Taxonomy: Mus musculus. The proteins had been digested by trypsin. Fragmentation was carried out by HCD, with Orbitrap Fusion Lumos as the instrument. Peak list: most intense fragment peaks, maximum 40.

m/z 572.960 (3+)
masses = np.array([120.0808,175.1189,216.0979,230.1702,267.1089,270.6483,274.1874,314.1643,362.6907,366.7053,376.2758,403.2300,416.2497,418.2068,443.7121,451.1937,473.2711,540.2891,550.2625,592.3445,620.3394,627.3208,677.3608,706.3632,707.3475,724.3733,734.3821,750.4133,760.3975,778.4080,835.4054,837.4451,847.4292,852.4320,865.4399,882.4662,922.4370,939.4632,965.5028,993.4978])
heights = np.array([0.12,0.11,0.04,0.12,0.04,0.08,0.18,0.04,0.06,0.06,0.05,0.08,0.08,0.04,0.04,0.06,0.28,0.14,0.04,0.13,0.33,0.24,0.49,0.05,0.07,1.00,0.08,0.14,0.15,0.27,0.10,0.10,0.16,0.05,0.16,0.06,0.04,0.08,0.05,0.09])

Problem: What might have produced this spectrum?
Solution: [TMT6plex]-WGFGTSQPSHEVR
P(correct): 99%

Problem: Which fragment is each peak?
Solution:
175.1189  y1+
274.1874  y2+
403.2300  y3+
540.2891  y4+
270.6483  y4++
627.3208  y5+
314.1643  y5++
724.3733  y6+
362.6907  y6++
852.4320  y7+
939.4632  y8+
416.2497  b1+
473.2711  b2+
620.3394  b3+
677.3608  b4+
778.4080  b5+
865.4399  b6+
993.4978  b7+
706.3632  y6-H2O+
707.3475  y6-NH3+
835.4054  y7-NH3+
418.2068  y7-NH3++
922.4370  y8-NH3+
760.3975  b5-H2O+
847.4292  b6-H2O+
592.3445  a3+
750.4133  a5+
837.4451  a6+
965.5028  a7+
216.0979  internal SQ
267.1089  internal HE
451.1937  internal PSHE
550.2625  internal PSHEV
120.0808  immonium F
230.1702  cleaved tag

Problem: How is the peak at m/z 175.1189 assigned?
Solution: What appears at m/z 175.1189 is y1+, namely the last residue (R), charge 1+.

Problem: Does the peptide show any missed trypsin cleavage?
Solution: It has none.